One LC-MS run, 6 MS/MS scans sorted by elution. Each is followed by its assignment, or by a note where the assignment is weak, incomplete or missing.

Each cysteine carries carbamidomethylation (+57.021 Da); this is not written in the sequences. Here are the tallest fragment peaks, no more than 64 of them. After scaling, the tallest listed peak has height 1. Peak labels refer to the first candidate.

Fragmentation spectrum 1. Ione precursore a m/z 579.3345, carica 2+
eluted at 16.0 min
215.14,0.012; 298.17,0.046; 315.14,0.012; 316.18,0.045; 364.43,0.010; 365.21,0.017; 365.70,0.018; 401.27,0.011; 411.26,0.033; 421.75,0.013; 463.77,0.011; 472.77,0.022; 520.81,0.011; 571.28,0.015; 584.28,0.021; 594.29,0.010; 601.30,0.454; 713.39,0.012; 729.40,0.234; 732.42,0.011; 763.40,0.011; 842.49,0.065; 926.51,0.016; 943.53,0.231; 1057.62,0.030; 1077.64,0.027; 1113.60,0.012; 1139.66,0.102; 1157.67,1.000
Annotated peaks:
- 215.14: b2
- 298.17: b3-H2O
- 316.18: b3
- 365.21: y6++
- 411.26: b4-H2O
- 421.75: y7++
- 584.28: y5-NH3
- 601.30: y5
- 729.40: y6
- 842.49: y7
- 926.51: y8-NH3
- 943.53: y8
- 1157.67: precursor
Candidate peptides: {"TLTIKPNTNR": "fairly confident"}
Share of listed intensity explained: 87%; Protein match: PA14 domain-containing protein (SAMN05444388_1273, A0A1M5W9W2); Protein's organism: Flavobacterium johnsoniae

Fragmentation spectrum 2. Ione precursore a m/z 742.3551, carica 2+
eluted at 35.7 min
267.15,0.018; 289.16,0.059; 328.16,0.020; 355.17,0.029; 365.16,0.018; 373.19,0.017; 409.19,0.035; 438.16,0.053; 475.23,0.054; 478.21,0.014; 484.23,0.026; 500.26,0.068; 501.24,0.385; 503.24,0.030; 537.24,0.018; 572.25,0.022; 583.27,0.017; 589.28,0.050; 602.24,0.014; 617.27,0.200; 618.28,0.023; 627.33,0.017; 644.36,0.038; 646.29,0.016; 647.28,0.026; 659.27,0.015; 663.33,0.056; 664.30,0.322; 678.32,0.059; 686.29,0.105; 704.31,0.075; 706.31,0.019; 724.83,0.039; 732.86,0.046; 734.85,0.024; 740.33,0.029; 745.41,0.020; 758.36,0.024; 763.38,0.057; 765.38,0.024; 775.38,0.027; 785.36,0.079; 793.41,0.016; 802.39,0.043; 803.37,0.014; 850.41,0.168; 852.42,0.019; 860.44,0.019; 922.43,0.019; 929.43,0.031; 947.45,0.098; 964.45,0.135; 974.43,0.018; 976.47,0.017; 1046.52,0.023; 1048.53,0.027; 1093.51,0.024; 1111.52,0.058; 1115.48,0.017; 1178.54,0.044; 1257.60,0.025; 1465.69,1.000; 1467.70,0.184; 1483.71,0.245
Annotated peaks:
- 289.16: y2
- 355.17: b3-H2O
- 373.19: b3
- 500.26: y4
- 617.27: b5-NH3
- 646.29: y5-NH3
- 663.33: y5
- 704.31: b6-NH3
- 732.86: precursor-H2O++
- 802.39: b7-H2O
- 803.37: b7-NH3
- 1093.51: y9-NH3
- 1257.60: y10
Candidate peptides: {"QPFFNSVYPNNR isolated at M+1": "leaning"}

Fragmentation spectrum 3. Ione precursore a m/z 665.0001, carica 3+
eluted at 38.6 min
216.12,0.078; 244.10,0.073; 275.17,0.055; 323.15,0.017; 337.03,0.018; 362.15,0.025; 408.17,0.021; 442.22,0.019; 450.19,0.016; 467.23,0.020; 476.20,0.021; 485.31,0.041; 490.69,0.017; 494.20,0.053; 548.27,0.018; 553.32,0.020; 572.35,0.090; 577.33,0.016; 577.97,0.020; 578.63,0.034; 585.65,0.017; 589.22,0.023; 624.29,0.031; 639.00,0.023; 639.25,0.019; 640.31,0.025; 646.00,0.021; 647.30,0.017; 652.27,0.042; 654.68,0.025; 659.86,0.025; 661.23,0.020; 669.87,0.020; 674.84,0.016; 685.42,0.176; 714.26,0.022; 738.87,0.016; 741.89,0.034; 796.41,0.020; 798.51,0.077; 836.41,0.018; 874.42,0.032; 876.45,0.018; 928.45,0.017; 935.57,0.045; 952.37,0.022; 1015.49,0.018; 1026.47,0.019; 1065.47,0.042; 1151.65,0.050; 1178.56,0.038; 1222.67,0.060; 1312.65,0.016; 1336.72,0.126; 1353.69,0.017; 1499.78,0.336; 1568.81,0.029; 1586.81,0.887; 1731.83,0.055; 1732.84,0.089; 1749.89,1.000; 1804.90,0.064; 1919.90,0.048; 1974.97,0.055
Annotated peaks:
- 216.12: a2
- 244.10: b2
- 275.17: y3
- 467.23: internal DTHI
- 476.20: b4-H2O
- 485.31: y5
- 494.20: b4
- 572.35: y6
- 639.25: b5-H2O
- 659.86: y13-H2O++
- 685.42: y7
- 741.89: y14-NH3++
- 798.51: y8
- 935.57: y9
- 1151.65: y11
- 1222.67: y12
- 1336.72: y13
- 1499.78: y14
- 1568.81: y15-H2O
- 1586.81: y15
- 1732.84: y16-NH3
- 1749.89: y16
Candidate peptides: {"GWYSYNADTHIISPIAGK": "confident"}
Share of listed intensity explained: 76%; Protein match: Hypothetical lipoprotein (Fjoh_0248, A5FND4); Protein's organism: Flavobacterium johnsoniae

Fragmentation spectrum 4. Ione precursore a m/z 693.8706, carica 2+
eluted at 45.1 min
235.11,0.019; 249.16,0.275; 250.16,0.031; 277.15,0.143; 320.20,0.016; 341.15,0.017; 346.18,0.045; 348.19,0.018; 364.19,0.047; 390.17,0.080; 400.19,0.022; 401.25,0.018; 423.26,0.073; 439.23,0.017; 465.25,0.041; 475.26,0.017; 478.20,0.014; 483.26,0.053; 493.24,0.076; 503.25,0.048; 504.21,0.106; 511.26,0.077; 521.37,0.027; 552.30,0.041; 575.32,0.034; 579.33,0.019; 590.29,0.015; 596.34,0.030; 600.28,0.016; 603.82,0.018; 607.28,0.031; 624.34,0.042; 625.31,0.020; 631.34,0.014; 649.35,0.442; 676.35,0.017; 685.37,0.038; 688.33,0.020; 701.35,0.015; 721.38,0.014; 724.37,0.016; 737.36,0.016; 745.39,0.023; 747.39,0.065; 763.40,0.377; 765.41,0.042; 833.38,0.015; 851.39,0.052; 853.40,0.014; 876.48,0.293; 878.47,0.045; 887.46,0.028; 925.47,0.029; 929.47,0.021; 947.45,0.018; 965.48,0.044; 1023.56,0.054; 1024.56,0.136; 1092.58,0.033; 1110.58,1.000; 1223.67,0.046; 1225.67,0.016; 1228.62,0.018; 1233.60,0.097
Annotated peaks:
- 235.11: internal SF
- 249.16: a2
- 277.15: b2
- 341.15: internal NPE
- 346.18: b3-H2O
- 348.19: internal ISF
- 364.19: b3
- 390.17: internal PEY
- 423.26: y3
- 493.24: b4-H2O
- 503.25: internal PEYI
- 511.26: b4
- 552.30: y4
- 596.34: a5
- 603.82: y10-NH3++
- 624.34: b5
- 631.34: y5-H2O
- 649.35: y5
- 745.39: y6-H2O
- 763.40: y6
- 876.48: y7
- 947.45: b8-NH3
- 1023.56: y8
- 1092.58: y9-H2O
- 1110.58: y9
- 1223.67: y10
Candidate peptides: {"YISFINPEYIK": "confident"}
Share of listed intensity explained: 73%

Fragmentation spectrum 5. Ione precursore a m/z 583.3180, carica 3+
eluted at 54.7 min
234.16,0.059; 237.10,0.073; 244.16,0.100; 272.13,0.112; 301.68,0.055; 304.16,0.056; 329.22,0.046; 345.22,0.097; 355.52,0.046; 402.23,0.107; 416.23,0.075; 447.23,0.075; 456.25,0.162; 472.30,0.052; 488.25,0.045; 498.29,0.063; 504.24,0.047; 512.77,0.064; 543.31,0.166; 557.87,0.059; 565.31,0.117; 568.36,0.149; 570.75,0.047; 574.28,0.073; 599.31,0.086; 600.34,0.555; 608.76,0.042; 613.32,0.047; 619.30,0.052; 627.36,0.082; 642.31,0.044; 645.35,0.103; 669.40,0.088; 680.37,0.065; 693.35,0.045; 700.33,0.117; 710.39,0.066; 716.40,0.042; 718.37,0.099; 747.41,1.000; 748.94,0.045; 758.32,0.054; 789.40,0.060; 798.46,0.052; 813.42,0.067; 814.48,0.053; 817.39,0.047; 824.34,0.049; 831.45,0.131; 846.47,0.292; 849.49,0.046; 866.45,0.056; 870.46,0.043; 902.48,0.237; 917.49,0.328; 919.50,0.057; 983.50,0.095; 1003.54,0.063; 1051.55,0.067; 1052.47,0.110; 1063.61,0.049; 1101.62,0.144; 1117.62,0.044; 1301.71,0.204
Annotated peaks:
- 244.16: y2
- 447.23: b3
- 543.31: y5
- 600.34: y6
- 613.32: b5-H2O
- 718.37: b6
- 747.41: y7
- 813.42: b7-H2O
- 831.45: b7
- 846.47: y8
- 902.48: b8
- 1117.62: y11
- 1301.71: y13
Candidate peptides: {"IFWPSSIAVFGPTTPK": "confident"}
Share of listed intensity explained: 44%

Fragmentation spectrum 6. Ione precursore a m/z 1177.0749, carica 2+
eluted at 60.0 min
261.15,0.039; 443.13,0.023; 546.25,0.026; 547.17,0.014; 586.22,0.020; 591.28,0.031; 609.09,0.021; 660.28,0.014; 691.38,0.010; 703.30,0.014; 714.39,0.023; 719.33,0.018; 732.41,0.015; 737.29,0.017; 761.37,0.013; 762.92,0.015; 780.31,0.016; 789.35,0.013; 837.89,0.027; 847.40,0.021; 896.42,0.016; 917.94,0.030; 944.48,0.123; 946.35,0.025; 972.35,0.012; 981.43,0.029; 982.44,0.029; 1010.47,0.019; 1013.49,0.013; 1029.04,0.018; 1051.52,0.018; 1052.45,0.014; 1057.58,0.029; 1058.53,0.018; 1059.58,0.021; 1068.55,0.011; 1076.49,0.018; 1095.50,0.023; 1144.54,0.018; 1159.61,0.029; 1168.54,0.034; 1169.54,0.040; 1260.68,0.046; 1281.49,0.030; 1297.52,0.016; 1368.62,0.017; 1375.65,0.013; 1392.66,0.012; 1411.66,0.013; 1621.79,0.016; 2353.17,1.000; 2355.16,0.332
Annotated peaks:
- 660.28: b5
- 714.39: y6-H2O
- 732.41: y6
- 944.48: y8
- 981.43: b8
- 982.44: b8 M+1
- 1057.58: y9
- 1076.49: b9-H2O
- 1392.66: b12-NH3
- 1621.79: b14
- 2353.17: precursor
Candidate peptides: {"WNMIDSSFITTLPDTWAINK": "fairly confident"}
Share of listed intensity explained: 53%

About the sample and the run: This sample is of Flavobacterium johnsoniae origin. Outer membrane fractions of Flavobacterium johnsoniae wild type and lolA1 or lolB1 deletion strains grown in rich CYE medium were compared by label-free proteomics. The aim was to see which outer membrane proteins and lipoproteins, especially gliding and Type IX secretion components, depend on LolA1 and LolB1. The digesting enzyme was trypsin. Instrument | timsTOF Pro.